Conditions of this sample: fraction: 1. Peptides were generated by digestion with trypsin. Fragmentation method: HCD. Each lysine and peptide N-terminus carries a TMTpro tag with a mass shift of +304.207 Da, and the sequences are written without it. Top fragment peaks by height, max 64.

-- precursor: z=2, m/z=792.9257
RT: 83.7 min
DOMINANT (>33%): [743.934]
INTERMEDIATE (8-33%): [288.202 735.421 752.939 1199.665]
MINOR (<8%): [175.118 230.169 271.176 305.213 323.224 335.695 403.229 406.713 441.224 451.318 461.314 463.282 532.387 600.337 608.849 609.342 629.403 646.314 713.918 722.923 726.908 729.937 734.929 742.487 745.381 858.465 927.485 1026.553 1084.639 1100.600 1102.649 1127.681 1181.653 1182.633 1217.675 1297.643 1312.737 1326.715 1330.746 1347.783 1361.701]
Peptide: RVS[+79.9663]LVGADDLR
Probability: 0.98
Modifications: phosphorylation on S3 | Chemical formula: C58[13C]7H115N18[15N]2O23P | Monoisotopic mass: 1583.8357 Da | Backbone bonds with an ion: 7 of 10 | Observed mass: 1583.837 Da
Peak assignments: y1 175.118, y2-NH3 271.176, y2 288.202, tag ion 305.213, y3 403.229, b1 461.314, a2 532.387, b9-H3PO4++ 600.337, b3-H3PO4 629.403, y6 646.314, b4-H3PO4 742.487, parent-H3PO4++ 743.934, y7 745.381, y8 858.465, y9-H3PO4 927.485, y10-H3PO4 1026.553, b8-H3PO4 1084.639, b9-H3PO4 1199.665, b9 1297.643